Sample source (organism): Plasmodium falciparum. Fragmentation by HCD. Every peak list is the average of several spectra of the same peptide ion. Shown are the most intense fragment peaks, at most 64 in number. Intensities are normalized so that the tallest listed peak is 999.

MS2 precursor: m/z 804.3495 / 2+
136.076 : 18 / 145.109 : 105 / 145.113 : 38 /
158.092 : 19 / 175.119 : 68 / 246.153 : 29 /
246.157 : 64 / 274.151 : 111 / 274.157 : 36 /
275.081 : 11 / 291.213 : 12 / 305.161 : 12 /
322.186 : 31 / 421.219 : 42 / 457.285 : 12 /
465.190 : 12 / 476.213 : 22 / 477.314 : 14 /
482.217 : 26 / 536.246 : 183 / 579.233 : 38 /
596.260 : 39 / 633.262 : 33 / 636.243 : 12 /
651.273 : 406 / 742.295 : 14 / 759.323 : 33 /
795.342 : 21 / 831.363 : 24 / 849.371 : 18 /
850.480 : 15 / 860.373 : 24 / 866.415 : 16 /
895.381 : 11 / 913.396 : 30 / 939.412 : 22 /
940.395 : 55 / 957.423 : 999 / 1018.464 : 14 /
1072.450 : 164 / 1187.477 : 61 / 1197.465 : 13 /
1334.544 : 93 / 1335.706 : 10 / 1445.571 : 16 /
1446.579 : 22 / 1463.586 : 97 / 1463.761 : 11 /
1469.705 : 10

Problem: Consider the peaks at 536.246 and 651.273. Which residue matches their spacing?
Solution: The peaks are 115.027 apart, matching aspartate (D) with residue mass 115.027.

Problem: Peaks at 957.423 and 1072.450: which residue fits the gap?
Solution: The difference is 115.027, which corresponds to aspartate (D), residue mass 115.027.

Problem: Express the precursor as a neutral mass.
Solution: It is 1606.684 Da, since (m/z − 1.00728) × 2 gives that value.

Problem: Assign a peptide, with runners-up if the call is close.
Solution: (itraq4)-EFDDPTYNC(cam)FR
P(correct): 99%

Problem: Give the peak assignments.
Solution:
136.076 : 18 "imm. Y" / 145.109 : 105 "whole tag" / 145.113 : 38 "none" /
158.092 : 19 "y1-NH3" / 175.119 : 68 "y1" / 246.153 : 29 "none" /
246.157 : 64 "a1" / 274.151 : 111 "b1" / 274.157 : 36 "none" /
275.081 : 11 "int NC(cam)" / 291.213 : 12 "none" / 305.161 : 12 "y2-NH3" /
322.186 : 31 "y2" / 421.219 : 42 "b2" / 457.285 : 12 "none" /
465.190 : 12 "y3-NH3" / 476.213 : 22 "int PTYN" / 477.314 : 14 "none" /
482.217 : 26 "y3" / 536.246 : 183 "b3" / 579.233 : 38 "y4-NH3" /
596.260 : 39 "y4" / 633.262 : 33 "b4-H2O" / 636.243 : 12 "int PTYNC(cam)" /
651.273 : 406 "b4" / 742.295 : 14 "y5-NH3" / 759.323 : 33 "y5" /
795.342 : 21 "parent-H2O²⁺" / 831.363 : 24 "b6-H2O" / 849.371 : 18 "b6" /
850.480 : 15 "none" / 860.373 : 24 "y6" / 866.415 : 16 "none" /
895.381 : 11 "none" / 913.396 : 30 "none" / 939.412 : 22 "y7-H2O" /
940.395 : 55 "y7-NH3" / 957.423 : 999 "y7" / 1018.464 : 14 "none" /
1072.450 : 164 "y8" / 1187.477 : 61 "y9" / 1197.465 : 13 "none" /
1334.544 : 93 "y10" / 1335.706 : 10 "none" / 1445.571 : 16 "none" /
1446.579 : 22 "none" / 1463.586 : 97 "none" / 1463.761 : 11 "none" /
1469.705 : 10 "none"